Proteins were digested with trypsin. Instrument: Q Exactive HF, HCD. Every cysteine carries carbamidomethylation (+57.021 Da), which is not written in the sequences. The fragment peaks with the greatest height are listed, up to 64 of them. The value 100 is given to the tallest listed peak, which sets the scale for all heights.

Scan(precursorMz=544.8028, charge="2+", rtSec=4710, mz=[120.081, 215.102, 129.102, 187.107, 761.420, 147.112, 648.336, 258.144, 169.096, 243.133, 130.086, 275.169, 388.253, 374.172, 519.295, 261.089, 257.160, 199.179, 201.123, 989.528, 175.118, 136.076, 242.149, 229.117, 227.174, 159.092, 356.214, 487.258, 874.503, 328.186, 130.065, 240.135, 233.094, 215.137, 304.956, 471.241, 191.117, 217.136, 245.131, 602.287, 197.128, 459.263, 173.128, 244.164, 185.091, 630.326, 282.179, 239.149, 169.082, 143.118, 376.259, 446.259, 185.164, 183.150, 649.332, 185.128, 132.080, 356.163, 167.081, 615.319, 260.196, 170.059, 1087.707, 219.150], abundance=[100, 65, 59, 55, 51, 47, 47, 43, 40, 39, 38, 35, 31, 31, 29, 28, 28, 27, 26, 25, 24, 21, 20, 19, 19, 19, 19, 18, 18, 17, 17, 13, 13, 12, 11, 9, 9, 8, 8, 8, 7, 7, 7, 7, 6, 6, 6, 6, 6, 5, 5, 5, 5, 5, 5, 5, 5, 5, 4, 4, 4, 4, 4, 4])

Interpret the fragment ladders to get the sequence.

Precursor record: m/z 544.8028 | charge 2+ | neutral mass 1087.591 Da.

From a start of water plus a proton (19.018), the y ions read from the C-terminal end:
y1 147.112: +128.094 = K
y2 275.169: +128.057 = Q
y3 388.253: +113.084 = L/I
y4 519.295: +131.042 = M
y5 648.336: +129.041 = E
y6 761.420: +113.084 = L/I
y7 874.503: +113.083 = L/I
y8 989.528: +115.025 = D
The whole peptide (MH+) lies 99.07 above the last y ion, matching V

b series, N-terminal residue first, counted from a proton (1.007):
b2 215.102: +214.095 = a gap that may be D + V (this step gives no order)
b3 328.186: +113.084 = L/I

Match = VDILEMLQK, mass (calc.) = 1087.595 Da. Caveat: nothing in these steps tells L from I.

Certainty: 0.99
Fragment ions: {"y1-H2O": 129.102, "y1-NH3": 130.086, "y1": 147.112, "a2": 187.107, "b2": 215.102, "y2-H2O": 257.160, "y2-NH3": 258.144, "y2": 275.169, "b3": 328.186, "internal LEM-H2O": 356.163, "internal ILE": 356.214, "internal LEM": 374.172, "y3": 388.253, "internal DILE": 471.241, "internal ILEM": 487.258, "y4": 519.295, "y5-H2O": 630.326, "y5": 648.336, "y6": 761.420, "y7": 874.503, "y8": 989.528}